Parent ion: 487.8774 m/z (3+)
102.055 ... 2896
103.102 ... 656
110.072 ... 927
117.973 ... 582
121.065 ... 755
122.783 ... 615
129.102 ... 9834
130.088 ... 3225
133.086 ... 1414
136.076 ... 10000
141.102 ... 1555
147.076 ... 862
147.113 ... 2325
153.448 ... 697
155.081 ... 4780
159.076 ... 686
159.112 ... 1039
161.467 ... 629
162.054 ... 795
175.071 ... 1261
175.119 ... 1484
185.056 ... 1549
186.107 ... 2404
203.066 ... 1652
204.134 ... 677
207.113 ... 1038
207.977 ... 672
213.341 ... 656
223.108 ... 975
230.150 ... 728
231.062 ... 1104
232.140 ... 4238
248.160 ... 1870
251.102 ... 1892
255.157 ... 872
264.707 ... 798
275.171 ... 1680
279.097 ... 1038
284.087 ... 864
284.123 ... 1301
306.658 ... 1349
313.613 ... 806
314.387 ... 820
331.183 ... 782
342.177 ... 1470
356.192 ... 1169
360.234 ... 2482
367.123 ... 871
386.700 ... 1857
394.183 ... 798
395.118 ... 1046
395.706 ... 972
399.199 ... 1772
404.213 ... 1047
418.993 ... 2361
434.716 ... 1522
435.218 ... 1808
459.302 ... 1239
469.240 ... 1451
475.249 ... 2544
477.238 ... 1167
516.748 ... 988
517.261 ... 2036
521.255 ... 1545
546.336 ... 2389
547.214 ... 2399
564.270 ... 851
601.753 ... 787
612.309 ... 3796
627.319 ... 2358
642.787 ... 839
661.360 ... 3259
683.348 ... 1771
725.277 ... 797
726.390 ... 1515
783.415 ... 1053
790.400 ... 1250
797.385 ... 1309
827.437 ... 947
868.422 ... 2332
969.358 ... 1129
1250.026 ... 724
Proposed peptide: EADDYANAHAEGAK [0.99]
Chemical formula: C60H88N18O25
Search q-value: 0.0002
Order not shown by the fragments: E1-Y5, G12-A13
Fragment matches: a1 (102.055) | immonium H (110.072) | y1-H2O (129.102) | y1-NH3 (130.088) | immonium Y (136.076) | y1 (147.113) | y3 (275.171) | y6++ (306.658) | y7++ (342.177) | internal-ANAH (394.183) | y8++ (399.199) | y4 (404.213) | y9++ (434.716) | y5 (475.249) | y6 (612.309) | y7 (683.348) | y8 (797.385) | y9 (868.422)

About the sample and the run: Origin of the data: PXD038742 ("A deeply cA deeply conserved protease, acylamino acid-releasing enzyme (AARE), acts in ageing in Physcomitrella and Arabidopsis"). Experimental condition: organism: Physcomitrella patens. Enzymatic digestion was performed using trypsin. Data acquired on Q Exactive.